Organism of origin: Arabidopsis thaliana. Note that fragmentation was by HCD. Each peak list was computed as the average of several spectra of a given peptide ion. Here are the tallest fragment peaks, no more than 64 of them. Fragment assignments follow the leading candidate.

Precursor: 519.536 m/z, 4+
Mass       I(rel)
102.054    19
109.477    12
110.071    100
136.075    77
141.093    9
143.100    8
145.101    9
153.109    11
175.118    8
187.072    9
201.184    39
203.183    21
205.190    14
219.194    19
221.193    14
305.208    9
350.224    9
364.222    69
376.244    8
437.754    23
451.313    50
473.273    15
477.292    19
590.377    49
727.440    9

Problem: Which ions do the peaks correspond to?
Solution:
y1 451.313
b2 477.292
b3 590.377
b4 727.440
b4 2+ 364.222
b5 2+ 437.754
b6 2+ 473.273
internal-GE 187.072
E immonium 102.054
H immonium 110.071
Y immonium 136.075
cleaved tag 305.208

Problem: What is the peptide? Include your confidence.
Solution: [+304.2054]-TALHFAC[+57.0215]GYGELK[+304.2054]
Reliability: high

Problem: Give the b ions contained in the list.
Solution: b2, b3, b4, b5 and b6.

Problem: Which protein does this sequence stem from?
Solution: Ankyrin repeat domain-containing protein 2A (AKR2A, Q9SAR5), residues 253 to 265.

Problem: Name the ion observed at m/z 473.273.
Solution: Ion b6 2+ is the peak at m/z 473.273: the first 6 residues (TALHFA), charge 2+.

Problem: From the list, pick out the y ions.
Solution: y1.